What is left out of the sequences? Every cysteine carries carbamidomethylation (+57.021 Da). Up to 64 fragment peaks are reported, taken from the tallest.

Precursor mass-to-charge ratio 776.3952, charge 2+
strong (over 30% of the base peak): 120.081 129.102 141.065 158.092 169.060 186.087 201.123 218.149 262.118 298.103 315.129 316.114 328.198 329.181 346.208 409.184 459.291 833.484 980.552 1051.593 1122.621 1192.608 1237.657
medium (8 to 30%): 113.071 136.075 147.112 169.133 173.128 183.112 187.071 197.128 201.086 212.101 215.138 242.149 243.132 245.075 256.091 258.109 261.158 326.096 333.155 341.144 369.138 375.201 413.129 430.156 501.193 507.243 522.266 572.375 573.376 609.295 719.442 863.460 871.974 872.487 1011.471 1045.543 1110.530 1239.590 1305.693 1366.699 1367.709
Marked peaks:
  147.112 y_1 +K
  218.149 y_2 +A
  346.208 y_3 +Q
  459.291 y_4 +L
  572.375 y_5 +I
  719.442 y_6 +F
  833.484 y_7 +N
  980.552 y_8 +F
  1051.593 y_9 +A
  1122.621 y_10 +A
  1237.657 y_11 +D
  1366.699 y_12 +E
  186.087 b_2 +NA
  315.129 b_3 +E
  430.156 b_4 +D
  501.193 b_5 +A
  129.102 y_1-H2O
  201.123 y_2-NH3
  328.198 y_3-H2O
  329.181 y_3-NH3
  169.060 b_2-NH3
  298.103 b_3-NH3
  413.129 b_4-NH3
  158.092 a_2
  187.071 int(DA)
  201.086 int(AE)
  242.149 int(LQ)
  245.075 int(ED)
  258.109 int(DAA)
  261.158 int(FI)
  262.118 int(FN)
  316.114 int(AED)
  333.155 int(AFN)
  375.201 int(NFI)
  409.184 int(FNF)
  522.266 int(FNFI)
  120.081 imm. F
  1367.709 y_12 M+1
Proposed sequence: NAEDAAFNFILQAK (0.99)
Chemical formula: C70H106N18O22
Monoisotopic mass: 1550.7729 Da
Precursor error: +1.9 ppm
Share of listed intensity explained: 73%
Cleavages seen: 12 of 13
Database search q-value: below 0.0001
From protein: GIF (MEDL_28528, A0A8S3S0R7)
Protein positions: 222-235
Stretches of unproven order: N1-A2

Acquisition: Species sampled: Mytilus edulis. The sample: material: digestive gland mitochondria; extract: phosphoprotein enrichment; treatment: normoxic control. Proteins were subjected to digestion with trypsin. Recorded on Q Exactive.